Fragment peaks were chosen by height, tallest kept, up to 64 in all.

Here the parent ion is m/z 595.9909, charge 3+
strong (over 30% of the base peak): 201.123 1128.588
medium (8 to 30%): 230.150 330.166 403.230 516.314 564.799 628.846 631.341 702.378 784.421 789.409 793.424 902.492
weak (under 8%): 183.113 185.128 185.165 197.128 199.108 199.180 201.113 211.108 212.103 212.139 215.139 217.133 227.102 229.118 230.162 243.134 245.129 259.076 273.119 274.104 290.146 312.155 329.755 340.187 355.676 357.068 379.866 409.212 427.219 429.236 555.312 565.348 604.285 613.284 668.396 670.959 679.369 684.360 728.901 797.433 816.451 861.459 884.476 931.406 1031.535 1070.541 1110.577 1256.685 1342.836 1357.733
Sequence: SLEVTKPELSADILDR
Confidence in the match: 99%
PTMs: none | Elemental formula: C77H132N20O28 | Error: -0.6 ppm | Intensity explained: 91% | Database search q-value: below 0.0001 | Organism: Chlorobaculum tepidum | Measured neutral mass: 1784.951 Da | Order not fixed by the main ion series: S1-L2, D15-R16
Peak identities: 290.15 (y2), 403.23 (y3), 516.31 (y4), 631.34 (y5), 702.38 (y6), 789.41 (y7), 902.49 (y8), 1031.54 (y9), 1128.59 (y10), 564.80 (y10²⁺), 1256.69 (y11), 628.85 (y11²⁺), 1357.73 (y12), 679.37 (y12²⁺), 728.90 (y13²⁺), 793.42 (y14²⁺), 201.12 (b2), 330.17 (b3), 429.24 (b4), 884.48 (b8), 273.12 (y2-NH3), 1110.58 (y10-H2O), 784.42 (y14-H2O²⁺), 183.11 (b2-H2O), 312.16 (b3-H2O), 199.11 (int(PE-CO)), 211.11 (int(EV-H2O)), 212.14 (int(TK-H2O)), 215.14 (int(LE-CO)), 227.10 (int(PE)), 229.12 (int(EV)), 230.15 (int(TK)), 243.13 (int(LE)), 274.10 (int(SAD)), 340.19 (int(PEL)), 427.22 (int(PELS)), 613.28 (int(PELSAD))

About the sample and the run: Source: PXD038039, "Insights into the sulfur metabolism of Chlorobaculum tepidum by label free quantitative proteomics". The sample was obtained from Chlorobaculum tepidum TLS. Proteins were digested with trypsin. Fragmentation | HCD.